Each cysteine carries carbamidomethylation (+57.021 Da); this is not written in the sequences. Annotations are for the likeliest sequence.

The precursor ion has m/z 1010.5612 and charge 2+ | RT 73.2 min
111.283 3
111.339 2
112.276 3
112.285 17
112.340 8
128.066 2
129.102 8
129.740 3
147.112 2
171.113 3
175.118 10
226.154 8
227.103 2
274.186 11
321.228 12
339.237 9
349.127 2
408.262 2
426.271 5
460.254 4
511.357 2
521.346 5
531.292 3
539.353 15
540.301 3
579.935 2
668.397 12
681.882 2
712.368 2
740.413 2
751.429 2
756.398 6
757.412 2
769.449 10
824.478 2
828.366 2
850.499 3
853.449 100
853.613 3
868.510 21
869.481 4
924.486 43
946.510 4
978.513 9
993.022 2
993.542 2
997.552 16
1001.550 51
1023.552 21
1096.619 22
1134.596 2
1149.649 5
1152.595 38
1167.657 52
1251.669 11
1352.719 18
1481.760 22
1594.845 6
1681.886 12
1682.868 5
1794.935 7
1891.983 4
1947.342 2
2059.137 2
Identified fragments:
y8 853.449
b11 1167.657
prec-H2O²⁺ 1001.550
y9 924.486
y11 1152.595
b10 1096.619
y14 1481.760
b8 868.510
y10 1023.552
y13 1352.719
b9 997.552
b5 539.353
b6 668.397
b3-H2O 321.228
y16 1681.886
y12 1251.669
y2 274.186
y1 175.118
b7 769.449
b3 339.237
b2 226.154
y17 1794.935
y15 1594.845
y7 756.398
b4 426.271
b11-H2O 1149.649
b5-H2O 521.346
y4 460.254
y18²⁺ 946.510
y18 1891.983
internal-VA 171.113
b10-NH3²⁺ 540.301
b8-H2O 850.499
y5 531.292
b7-H2O 751.429
y11-H2O 1134.596
b4-H2O 408.262
a5 511.357
Top candidate: KPLSIETVEVAPPQAGEVR (confidence 0.99)
Theoretical neutral mass: 2019.1001 Da
Error: +3.9 ppm
Explained intensity: 86%
Bonds covered: 16 of 18
Order taken from the database: P13-Q14, G16-E17

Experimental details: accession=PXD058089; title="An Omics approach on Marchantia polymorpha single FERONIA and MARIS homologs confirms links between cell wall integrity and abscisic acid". Biological source: Marchantia polymorpha. The sample: run type: fraction series; material: thallus with rhizoids; pooled conditions: Tak-1, Tak-2, Mpfer-1, Mpmri-1; extract: strong cation exchange fractionation; fraction: SCX fraction 8. Protease for the digest: trypsin. Instrument used: Q Exactive Plus. Fragmentation used: HCD.